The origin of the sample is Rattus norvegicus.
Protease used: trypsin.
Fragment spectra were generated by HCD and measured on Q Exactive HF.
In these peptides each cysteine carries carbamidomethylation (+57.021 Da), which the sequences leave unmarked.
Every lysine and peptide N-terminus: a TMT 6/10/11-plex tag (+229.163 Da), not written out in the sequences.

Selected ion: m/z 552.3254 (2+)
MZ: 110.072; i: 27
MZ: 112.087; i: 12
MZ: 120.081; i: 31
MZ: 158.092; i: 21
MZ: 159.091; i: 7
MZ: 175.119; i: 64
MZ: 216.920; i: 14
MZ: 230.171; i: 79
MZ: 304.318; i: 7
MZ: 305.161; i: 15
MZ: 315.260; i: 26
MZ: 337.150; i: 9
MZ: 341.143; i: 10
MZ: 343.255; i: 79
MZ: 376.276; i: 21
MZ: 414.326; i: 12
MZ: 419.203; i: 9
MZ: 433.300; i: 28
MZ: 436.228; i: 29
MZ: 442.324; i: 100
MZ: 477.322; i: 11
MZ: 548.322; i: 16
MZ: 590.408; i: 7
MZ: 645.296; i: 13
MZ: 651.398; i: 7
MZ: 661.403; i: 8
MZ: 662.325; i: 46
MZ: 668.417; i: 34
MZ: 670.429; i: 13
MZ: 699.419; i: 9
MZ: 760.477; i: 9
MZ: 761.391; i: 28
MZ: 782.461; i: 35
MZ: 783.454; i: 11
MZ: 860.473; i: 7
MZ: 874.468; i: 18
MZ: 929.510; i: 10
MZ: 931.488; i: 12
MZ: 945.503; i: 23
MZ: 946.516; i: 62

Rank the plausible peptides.
LVPENFR
Match probability: 98%

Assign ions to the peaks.
175.119 y1; 436.228 y3; 662.325 y5; 761.391 y6; 343.255 b1; 442.324 b2; 668.417 b4; 782.461 b5; 158.092 y1-17; 305.161 y2-17; 419.203 y3-17; 645.296 y5-17; 315.260 a1; 414.326 a2; 341.143 int(PEN); 112.087 immonium R-17; 120.081 immonium F; 230.171 cleaved tag

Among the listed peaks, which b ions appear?
b1, b2, b4 and b5.

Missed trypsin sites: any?
None were missed.

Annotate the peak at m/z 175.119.
The m/z 175.119 peak is y1, meaning the last residue (R), charge 1+.